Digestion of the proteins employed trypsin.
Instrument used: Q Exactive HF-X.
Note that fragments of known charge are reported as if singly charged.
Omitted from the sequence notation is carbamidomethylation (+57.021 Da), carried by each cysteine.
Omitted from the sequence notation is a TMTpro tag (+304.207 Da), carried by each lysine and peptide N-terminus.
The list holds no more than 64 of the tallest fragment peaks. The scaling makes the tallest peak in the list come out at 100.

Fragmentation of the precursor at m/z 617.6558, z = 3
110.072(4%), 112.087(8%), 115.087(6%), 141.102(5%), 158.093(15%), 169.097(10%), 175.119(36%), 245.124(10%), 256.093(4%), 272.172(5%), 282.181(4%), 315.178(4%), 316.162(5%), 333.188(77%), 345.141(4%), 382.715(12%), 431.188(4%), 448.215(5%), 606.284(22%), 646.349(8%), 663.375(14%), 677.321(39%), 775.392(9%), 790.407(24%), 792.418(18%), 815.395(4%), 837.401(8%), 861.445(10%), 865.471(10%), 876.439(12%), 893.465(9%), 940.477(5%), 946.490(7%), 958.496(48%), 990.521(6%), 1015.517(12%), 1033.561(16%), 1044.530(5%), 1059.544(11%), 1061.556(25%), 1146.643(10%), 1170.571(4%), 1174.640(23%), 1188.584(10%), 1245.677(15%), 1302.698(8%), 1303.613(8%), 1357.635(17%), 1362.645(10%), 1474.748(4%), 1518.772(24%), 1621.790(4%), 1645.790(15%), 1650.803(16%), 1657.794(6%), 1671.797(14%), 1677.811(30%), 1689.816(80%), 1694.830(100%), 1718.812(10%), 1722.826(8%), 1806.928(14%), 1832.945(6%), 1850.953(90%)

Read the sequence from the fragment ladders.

The 3+ precursor at m/z 617.6558 corresponds to a neutral mass of 1849.946 Da.

y ions, from the C-terminus, starting at water plus a proton (19.018):
y1 175.119: +156.101 = R
y3 333.188: +158.069 = a gap consistent with A + S, or G + T
y4 448.215: +115.027 = D
y6 606.284: +158.069 = a gap consistent with A + S, or G + T
y7 677.321: +71.037 = A
y8 790.407: +113.086 = L/I
y9 861.445: +71.038 = A
y10 958.496: +97.051 = P
y11 1059.544: +101.048 = T
y12 1188.584: +129.040 = E
y13 1303.613: +115.029 = D
Last y ion to MH+: 547.34 = a gap consistent with R + S, after taking off the terminal +304.21

b series, N-terminal residue first, counted from a proton (1.007):
b? 663.375: +662.368 = a gap that this step does not resolve
b? 792.418: +129.043 = E
b? 893.465: +101.047 = T
b? 990.521: +97.056 = P
b? 1061.556: +71.035 = A
b? 1174.640: +113.084 = L/I
b? 1245.677: +71.037 = A
b? 1302.698: +57.021 = G
b? 1518.772: +216.074 = a gap consistent with D + T, or E + S
Going from the last b ion to the whole peptide (MH+ minus water): 314.17 = a gap that this step does not resolve

From b 1302.698, y 448.215 and the neutral mass: 101.05 = T

Result: <gap 547.34>DETPALAGTD<gap 158.069>R, incomplete where a mass is shown. L = Leu or Ile.

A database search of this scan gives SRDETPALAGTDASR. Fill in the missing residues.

[TMTpro]-SR weighs 547.340, for the gap of 547.34.
AS weighs 158.069, for the gap of 158.069.
Total: 1849.945 Da calculated, 1849.946 Da from the precursor.

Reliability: confident, 99%
Ions assigned:
- y1, 175.119
- y3, 333.188
- y4, 448.215
- y6, 606.284
- y7, 677.321
- y8, 790.407
- y9, 861.445
- y10, 958.496
- y11, 1059.544
- y12, 1188.584
- y13, 1303.613
- b3, 663.375
- b4, 792.418
- b5, 893.465
- b6, 990.521
- b7, 1061.556
- b8, 1174.640
- b9, 1245.677
- b10, 1302.698
- b12, 1518.772
- y1-NH3, 158.093
- y2-NH3, 245.124
- y3-H2O, 315.178
- y3-NH3, 316.162
- y4-NH3, 431.188
- y10-H2O, 940.477
- y12-H2O, 1170.571
- b3-NH3, 646.349
- b4-NH3, 775.392
- b5-NH3, 876.439
- b7-NH3, 1044.530
- a5, 865.471
- a7, 1033.561
- a8, 1146.643
- precursor, 1850.953
- PA-CO internal, 141.102
- PA internal, 169.097
- PAL internal, 282.181
- AGTD internal, 345.141
- Imm-R-NH3, 112.087